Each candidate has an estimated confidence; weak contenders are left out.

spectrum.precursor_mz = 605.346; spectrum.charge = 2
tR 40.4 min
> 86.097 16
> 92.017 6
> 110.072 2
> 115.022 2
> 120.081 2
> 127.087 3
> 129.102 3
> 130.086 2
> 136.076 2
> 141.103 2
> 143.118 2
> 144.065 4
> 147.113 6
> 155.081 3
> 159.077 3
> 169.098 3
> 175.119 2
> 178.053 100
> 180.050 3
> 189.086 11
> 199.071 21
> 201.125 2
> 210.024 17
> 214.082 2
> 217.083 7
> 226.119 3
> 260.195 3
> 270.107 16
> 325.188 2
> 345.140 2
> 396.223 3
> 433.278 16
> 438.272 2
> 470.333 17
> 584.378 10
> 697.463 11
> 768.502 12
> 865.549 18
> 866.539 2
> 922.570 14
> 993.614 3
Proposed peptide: DTAGPAINPLIK
Posterior probability: 0.99
Modifications: none
Protein: K(+)-insensitive pyrophosphate-energized proton pump (hppA, A0A9R0P7C9)
Residues: 666-677
Organism: Amycolatopsis mediterranei
Order not shown by the fragments: D1-T2, P9-L10
Ions assigned:
b2-18 199.071
y8 865.549
y4 470.333
y8^2+ 433.278
b3-18 270.107
imm. L/I 86.097
y9 922.570
y7 768.502
y6 697.463
a2 189.086
y5 584.378
b2 217.083
y1 147.113
y10 993.614
internal PAIN 396.223
internal GP 155.081
internal AGP 226.119
internal PA 169.098
y2 260.195
internal GP-28 127.087
y1-18 129.102
b4 345.140
internal INP 325.188
internal INPL 438.272
internal PA-28 141.103
y1-17 130.086

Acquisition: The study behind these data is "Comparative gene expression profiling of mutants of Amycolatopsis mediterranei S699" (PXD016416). The biological material was derived from Amycolatopsis mediterranei S699. Experimental condition: material: cells. Digestion enzyme: trypsin. For these measurements the instrument was Q Exactive.